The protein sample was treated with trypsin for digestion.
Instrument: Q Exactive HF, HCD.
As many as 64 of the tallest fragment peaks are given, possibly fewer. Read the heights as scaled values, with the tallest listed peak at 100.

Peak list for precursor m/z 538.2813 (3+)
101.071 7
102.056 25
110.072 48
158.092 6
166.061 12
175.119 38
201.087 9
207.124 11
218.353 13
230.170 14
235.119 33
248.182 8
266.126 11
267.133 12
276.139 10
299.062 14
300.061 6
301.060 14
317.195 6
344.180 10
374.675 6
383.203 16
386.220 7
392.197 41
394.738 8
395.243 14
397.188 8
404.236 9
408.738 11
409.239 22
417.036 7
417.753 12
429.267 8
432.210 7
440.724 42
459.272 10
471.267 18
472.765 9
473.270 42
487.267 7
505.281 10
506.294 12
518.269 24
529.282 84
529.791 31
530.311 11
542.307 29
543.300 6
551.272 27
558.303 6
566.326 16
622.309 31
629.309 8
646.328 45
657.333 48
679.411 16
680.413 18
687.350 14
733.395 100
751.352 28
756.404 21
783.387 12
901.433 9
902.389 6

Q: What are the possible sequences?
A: [TMT6plex]-TSSLDPHQSQQR
Confidence: 99%

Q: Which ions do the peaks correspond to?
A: 175.119 [y1] | 518.269 [y4] | 646.328 [y5] | 783.387 [y6] | 392.197 [y6(2+)] | 440.724 [y7(2+)] | 505.281 [b3] | 733.395 [b5] | 158.092 [y1-17] | 432.210 [y7-17(2+)] | 487.267 [b3-18] | 101.071 [Imm-Q] | 110.072 [Imm-H] | 230.170 [tag ion]

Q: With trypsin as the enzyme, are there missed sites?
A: Zero.